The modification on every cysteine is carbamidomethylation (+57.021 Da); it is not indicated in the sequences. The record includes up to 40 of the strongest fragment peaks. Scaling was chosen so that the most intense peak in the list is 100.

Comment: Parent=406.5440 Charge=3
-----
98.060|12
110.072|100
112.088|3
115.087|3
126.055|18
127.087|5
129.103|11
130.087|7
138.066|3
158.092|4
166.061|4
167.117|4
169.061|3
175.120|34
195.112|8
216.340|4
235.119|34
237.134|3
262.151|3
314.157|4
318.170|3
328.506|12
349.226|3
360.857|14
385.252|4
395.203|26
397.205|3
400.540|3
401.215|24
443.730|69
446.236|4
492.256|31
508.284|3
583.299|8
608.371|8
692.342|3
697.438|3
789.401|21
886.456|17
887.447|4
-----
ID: HPPPPGPHPER
ID confidence: 99%
Other possibilities: -
Elemental formula: C55H80N18O14
Intensity explained: 80%
Backbone bonds with an ion: 8 of 10
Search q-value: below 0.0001
Taxon: Frankia alni
Measured neutral mass: 1216.610 Da
Order not fixed by the main ion series: P7-H8, P9-E10
Fragment annotation:
immonium H	110.072
immonium R-NH3	112.088
y1-NH3	158.092
int(PP-CO)	167.117
y1	175.120
int(PP)	195.112
b2	235.119
b3-H2O	314.157
y5++	318.170
y9+++	328.506
y10+++	360.857
y7++	395.203
precursor-H2O+++	400.540
y3	401.215
y8++	443.730
y9++	492.256
b6	583.299
y6	692.342
y7	789.401
y8	886.456

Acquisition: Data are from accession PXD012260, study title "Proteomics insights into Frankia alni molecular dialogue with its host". Species: Frankia alni ACN14a. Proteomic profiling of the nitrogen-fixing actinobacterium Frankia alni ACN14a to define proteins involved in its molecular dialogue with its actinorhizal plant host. Sample conditions: strain: ACN14a. Peptides were produced with trypsin as the protease. Which instrument? Q Exactive.